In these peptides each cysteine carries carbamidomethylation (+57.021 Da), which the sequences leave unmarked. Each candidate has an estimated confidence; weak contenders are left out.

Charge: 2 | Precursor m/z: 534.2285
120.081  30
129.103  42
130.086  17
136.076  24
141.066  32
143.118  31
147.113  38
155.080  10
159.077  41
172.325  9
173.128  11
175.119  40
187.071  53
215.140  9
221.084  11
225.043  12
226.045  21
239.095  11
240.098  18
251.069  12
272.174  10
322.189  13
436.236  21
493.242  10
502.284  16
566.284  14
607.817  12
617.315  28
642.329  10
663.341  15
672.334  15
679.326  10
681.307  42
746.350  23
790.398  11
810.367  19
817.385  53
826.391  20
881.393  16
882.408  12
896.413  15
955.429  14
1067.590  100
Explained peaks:
y1 +R	175.119
y4 +MLM[Oxidation]	566.284
y5 +D	681.307
y7 +AE	881.393
b2 +GE	187.071
y4-CH4SO	502.284
y6-CH4SO	746.350
y7-CH4SO	817.385
b3-H2O	240.098
a2	159.077
Candidate: GEAEDMLM[Oxidation]R (prob. 50%); else GEAEDM[Oxidation]LMR (prob. 50%)
The doubt is over which residue is modified.
Measured neutral mass: 1066.442 Da

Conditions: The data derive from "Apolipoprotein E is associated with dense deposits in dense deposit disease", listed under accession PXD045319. This sample is of Homo sapiens origin. The sample: material: laser-microdissected glomeruli (FFPE kidney biopsy). enzyme=trypsin.